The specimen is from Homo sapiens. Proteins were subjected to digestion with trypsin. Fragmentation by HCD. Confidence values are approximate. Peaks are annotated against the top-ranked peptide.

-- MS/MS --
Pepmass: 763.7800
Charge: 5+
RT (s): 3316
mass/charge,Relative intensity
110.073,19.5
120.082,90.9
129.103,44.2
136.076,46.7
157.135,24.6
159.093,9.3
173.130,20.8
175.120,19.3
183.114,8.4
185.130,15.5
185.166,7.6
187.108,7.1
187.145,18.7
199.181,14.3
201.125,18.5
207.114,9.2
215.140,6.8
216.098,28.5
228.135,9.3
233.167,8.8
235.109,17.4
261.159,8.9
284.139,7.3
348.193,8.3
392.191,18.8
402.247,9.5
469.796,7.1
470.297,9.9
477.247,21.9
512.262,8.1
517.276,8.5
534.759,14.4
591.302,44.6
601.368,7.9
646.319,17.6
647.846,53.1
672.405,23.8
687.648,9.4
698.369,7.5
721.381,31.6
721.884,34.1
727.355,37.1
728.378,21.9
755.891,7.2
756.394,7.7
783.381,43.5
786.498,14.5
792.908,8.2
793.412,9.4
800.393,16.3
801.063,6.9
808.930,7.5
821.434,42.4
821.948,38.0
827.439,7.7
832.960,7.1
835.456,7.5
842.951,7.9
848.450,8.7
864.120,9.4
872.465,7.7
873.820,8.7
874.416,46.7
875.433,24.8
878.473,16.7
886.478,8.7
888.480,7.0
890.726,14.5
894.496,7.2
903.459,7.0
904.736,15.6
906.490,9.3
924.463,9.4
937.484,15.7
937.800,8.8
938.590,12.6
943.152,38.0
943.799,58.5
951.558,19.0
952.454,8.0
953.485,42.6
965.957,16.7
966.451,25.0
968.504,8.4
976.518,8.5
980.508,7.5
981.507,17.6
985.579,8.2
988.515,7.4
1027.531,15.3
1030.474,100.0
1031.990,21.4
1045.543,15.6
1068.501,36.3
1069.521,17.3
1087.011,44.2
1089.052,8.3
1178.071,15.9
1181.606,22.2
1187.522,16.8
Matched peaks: 175.120: y1 | 402.247: y3 | 517.276: y4 | 646.319: y5 | 783.381: y6 | 392.191: y6^2+ | 953.485: y8 | 477.247: y8^2+ | 1068.501: y9 | 534.759: y9^2+ | 1181.606: y10 | 591.302: y10^2+ | 647.846: y11^2+ | 721.381: y12^2+ | 821.434: y14^2+ | 512.262: b5 | 727.355: b7 | 874.416: b8 | 965.957: b17^2+ | 1030.474: b18^2+ | 1087.011: b19^2+ | 755.891: y13-H2O^2+ | 756.394: y13-NH3^2+ | 1178.071: b21-H2O^2+ | 129.103: a2 | 173.130: internal LS-CO | 183.114: internal LS-H2O | 201.125: internal LS | 207.114: internal SF-CO | 216.098: internal SQ | 228.135: internal LN | 233.167: internal FL-CO | 235.109: internal SF | 261.159: internal FL | 348.193: internal LSF | 110.073: Imm-H | 120.082: Imm-F | 136.076: Imm-Y | 721.884: y12^2+ isotope | 966.451: b17^2+ isotope
Putative IDs:
#1 VGHFASQFLGYQQHDSQELLSFLLDGLHEDLNR selected as M+1 (90%)
Modifications: none; Elemental formula: C171H253N47O53; Bonds covered: 16 of 32; Source protein: Ubiquitin carboxyl-terminal hydrolase 11 (USP11, P51784); Protein positions: 386-418; Stretches of unproven order: V1-A5, S6-Q7, L9-Q17, L20-S21, G26-L27, L31-N32